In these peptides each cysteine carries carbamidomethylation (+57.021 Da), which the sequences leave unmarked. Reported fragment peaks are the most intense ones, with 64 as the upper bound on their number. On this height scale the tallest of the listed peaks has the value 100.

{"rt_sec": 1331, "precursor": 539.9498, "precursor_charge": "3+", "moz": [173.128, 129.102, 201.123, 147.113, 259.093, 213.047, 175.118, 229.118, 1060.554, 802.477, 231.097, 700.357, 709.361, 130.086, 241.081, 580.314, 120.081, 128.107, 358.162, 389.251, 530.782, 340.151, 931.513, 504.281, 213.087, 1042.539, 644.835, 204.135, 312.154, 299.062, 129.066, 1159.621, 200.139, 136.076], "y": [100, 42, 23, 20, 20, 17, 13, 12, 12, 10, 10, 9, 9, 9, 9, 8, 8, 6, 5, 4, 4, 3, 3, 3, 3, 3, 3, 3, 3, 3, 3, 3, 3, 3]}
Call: TVEEVEEGKLDNKK
Reliability: confident, 99%
Precursor mass error: +1.1 ppm
Share of listed intensity explained: 84%
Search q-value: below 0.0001
Protein: Tyrosine-protein kinase (DPMN_113413, A0A9D4QRJ1)
Organism: Dreissena polymorpha
Precursor neutral mass: 1616.828 Da
Residues whose order the peaks leave open: T1-V2, G8-L10, N12-K13
Ions assigned:
147.113: y1
389.251: y3
504.281: y4
802.477: y7
931.513: y8
1060.554: y9
530.782: y9^2
1159.621: y10
580.314: y10^2
644.835: y11^2
709.361: y12^2
201.123: b2
129.102: y1-H2O
130.086: y1-NH3
1042.539: y9-H2O
700.357: y12-H2O^2
312.154: b3-H2O
173.128: a2
229.118: int VE
231.097: int EE-CO
241.081: int EE-H2O
259.093: int EE
340.151: int VEE-H2O
358.162: int VEE

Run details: Sample from Dreissena polymorpha. Digest: trypsin. The experiment used Q Exactive as its mass spectrometer.